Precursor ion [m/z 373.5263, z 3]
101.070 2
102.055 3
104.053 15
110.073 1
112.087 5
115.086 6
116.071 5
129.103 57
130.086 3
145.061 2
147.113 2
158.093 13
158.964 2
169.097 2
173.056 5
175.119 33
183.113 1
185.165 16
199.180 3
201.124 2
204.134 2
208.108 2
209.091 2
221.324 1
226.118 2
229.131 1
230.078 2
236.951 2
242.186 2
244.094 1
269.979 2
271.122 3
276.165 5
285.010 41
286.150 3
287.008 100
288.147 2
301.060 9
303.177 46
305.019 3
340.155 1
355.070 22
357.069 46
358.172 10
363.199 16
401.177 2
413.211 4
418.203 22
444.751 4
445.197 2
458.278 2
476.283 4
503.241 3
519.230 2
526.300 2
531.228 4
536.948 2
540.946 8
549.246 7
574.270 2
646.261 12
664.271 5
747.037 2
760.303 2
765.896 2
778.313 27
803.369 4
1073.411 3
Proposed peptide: VIKNDMDGAR
Confidence: 99%
Modified residues: none; Elemental formula: C45H79N15O16S; Error: +1.9 ppm; Explained intensity: 36%; Backbone bonds with an ion: 6 of 9; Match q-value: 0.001; Source protein: Acetyltransferase, GNAT family (FUT82_00165, A0A0B7GYB2)
What each peak is: 303.177 (y3), 175.119 (y1), 778.313 (y7), 418.203 (y4), 185.165 (a2), 104.053 (Imm-M), 158.093 (y1-NH3), 646.261 (y6-H2O), 358.172 (internal KND), 549.246 (y5), 112.087 (Imm-R-NH3), 664.271 (y6), 531.228 (y5-H2O), 286.150 (y3-NH3), 445.197 (y8-NH3++), 760.303 (y7-H2O), 401.177 (y4-NH3), 244.094 (internal DGA), 229.131 (y2-NH3)

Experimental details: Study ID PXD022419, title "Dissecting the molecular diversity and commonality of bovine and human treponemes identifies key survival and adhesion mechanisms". Recorded for this sample: material: cell pellet. The sample was digested using trypsin. MS used: Q Exactive.